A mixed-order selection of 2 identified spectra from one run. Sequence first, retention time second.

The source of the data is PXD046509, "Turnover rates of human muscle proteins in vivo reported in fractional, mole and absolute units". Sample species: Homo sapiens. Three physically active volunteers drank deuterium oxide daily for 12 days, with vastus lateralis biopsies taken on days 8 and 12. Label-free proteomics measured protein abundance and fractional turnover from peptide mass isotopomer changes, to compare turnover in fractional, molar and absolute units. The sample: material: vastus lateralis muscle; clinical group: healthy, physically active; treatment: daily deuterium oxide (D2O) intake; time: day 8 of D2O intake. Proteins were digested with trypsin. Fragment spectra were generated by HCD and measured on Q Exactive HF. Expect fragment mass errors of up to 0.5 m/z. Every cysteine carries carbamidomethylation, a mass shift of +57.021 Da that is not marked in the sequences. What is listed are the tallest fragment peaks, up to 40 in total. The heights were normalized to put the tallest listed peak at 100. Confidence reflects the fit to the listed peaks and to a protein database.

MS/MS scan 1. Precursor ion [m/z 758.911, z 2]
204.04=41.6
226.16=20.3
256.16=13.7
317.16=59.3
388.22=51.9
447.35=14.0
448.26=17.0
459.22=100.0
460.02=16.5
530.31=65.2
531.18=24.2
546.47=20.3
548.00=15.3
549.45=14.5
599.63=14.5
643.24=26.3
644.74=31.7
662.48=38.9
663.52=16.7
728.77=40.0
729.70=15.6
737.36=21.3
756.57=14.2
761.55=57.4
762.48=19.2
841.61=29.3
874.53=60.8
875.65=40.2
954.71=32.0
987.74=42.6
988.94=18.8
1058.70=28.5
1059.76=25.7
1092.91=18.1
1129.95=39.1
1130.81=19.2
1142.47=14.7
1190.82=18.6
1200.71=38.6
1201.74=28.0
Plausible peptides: {"(+43.01)-CLAAALIVLTESGR": "90%"}
Fragment annotation: {"204.04": "b1", "317.16": "b2", "388.22": "b3", "448.26": "y4", "459.22": "b4", "460.02": "b4 isotope", "530.31": "b5", "531.18": "b5 isotope", "549.45": "y5", "643.24": "b6", "662.48": "y6", "663.52": "y6 isotope", "756.57": "b7", "761.55": "y7", "762.48": "y7 isotope", "874.53": "y8", "875.65": "y8 isotope", "987.74": "y9", "1058.70": "y10", "1200.71": "y12", "1201.74": "y12 isotope"}
RT: 89.4 min

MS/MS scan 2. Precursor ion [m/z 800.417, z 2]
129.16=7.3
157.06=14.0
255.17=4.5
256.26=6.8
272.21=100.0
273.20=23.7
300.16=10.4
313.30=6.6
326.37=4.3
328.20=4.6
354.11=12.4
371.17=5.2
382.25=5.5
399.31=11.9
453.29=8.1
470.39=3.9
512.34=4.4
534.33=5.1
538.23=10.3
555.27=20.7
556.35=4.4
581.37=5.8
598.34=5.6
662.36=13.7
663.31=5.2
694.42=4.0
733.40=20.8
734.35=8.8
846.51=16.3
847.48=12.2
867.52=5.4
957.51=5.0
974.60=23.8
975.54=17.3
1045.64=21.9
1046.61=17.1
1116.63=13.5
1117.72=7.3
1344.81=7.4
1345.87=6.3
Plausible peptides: {"(+43.01)-IVGGNAAQLAQFDPR": "85%"}
Fragment annotation: {"129.16": "a1", "157.06": "b1", "255.17": "y2-NH3", "256.26": "b2", "272.21": "y2", "313.30": "b3", "534.33": "y4", "538.23": "b6-NH3", "555.27": "b6", "556.35": "b6 isotope", "598.34": "a7", "662.36": "y5", "663.31": "y5 isotope", "733.40": "y6", "734.35": "y6 isotope", "846.51": "y7", "867.52": "b9", "957.51": "y8-NH3", "974.60": "y8", "975.54": "y8 isotope", "1045.64": "y9", "1046.61": "y9 isotope", "1116.63": "y10", "1117.72": "y10 isotope", "1344.81": "y13", "1345.87": "y13 isotope"}
RT: 64.4 min